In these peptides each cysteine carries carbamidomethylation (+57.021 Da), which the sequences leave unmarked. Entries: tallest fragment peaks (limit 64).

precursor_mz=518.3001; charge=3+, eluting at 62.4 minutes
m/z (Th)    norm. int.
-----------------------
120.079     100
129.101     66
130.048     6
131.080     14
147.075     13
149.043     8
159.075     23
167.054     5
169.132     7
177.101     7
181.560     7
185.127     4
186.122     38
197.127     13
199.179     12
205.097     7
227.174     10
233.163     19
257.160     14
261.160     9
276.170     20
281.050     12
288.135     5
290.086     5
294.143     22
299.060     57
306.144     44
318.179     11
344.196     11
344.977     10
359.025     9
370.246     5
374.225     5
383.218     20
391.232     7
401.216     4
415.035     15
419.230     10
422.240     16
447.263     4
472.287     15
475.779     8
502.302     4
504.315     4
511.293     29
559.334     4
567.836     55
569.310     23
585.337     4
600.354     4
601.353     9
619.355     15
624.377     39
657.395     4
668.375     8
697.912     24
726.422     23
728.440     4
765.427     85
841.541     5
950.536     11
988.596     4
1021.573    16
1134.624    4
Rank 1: TGFLLAGKPVFKFQ
How sure: very strong, 99%
Mods: none; Chemical formula: C77H117N17O17; Theoretical neutral mass: 1551.8813 Da; Error: -1.8 ppm; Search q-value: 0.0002; Organism: Homo sapiens
Fragment ions:
120.079	F immonium
130.048	y1-NH3+
131.080	a2+
147.075	y1+
159.075	b2+
169.132	int. PV-CO
177.101	int. GF-CO
185.127	int. LA
186.122	int. GK
197.127	int. PV
199.179	int. LL-CO
205.097	int. GF
227.174	int. LL
233.163	int. FL-CO
257.160	int. AGK
261.160	int. FL
276.170	int. FK
288.135	b3-H2O+
294.143	y2+
306.144	b3+
318.179	int. GFL
344.196	int. PVF
370.246	int. LAGK
383.218	y6++
391.232	a4+
401.216	b4-H2O+
419.230	b4+
422.240	y3+
447.263	y7++
472.287	int. KPVF
475.779	y8++
511.293	y9++
567.836	y10++
569.310	y4+
585.337	b6-H2O+
619.355	int. PVFKF
624.377	y11++
668.375	y5+
697.912	y12++
726.422	y13++
765.427	y6+
950.536	y8+
1021.573	y9+

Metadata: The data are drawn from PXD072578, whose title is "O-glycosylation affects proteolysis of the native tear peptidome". The sample comes from Homo sapiens. The sample: material: tear fluid; extract: endogenous peptides (10 kDa filtrate). The peptides were measured without protease digestion. Fragmentation: HCD; instrument: Orbitrap Eclipse.